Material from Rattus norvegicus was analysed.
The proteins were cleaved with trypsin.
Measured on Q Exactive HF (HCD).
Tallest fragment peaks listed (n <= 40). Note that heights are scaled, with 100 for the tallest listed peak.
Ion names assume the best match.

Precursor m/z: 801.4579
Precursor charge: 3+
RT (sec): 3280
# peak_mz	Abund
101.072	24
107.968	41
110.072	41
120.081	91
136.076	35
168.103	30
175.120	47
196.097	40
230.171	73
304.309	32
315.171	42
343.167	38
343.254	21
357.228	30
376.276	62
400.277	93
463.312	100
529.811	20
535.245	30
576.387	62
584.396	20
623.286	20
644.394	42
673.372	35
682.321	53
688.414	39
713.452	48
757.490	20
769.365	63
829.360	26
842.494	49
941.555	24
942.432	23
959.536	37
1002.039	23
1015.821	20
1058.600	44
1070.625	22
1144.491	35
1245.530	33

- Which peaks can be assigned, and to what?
  y1 376.276
y2 463.312
y3 576.387
y4 713.452
y4++ 357.228
y5 842.494
y6 941.555
y15++ 1002.039
b2 400.277
b4 644.394
b5 757.490
b7 959.536
b8 1058.600
Imm-Q 101.072
Imm-H 110.072
Imm-F 120.081
tag ion 230.171

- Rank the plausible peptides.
  [TMT6plex]-AVPFISDVFQQVEHISK[TMT6plex] (prob. 99%)

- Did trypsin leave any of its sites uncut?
  Zero.

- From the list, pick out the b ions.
  b2, b4, b5, b7 and b8.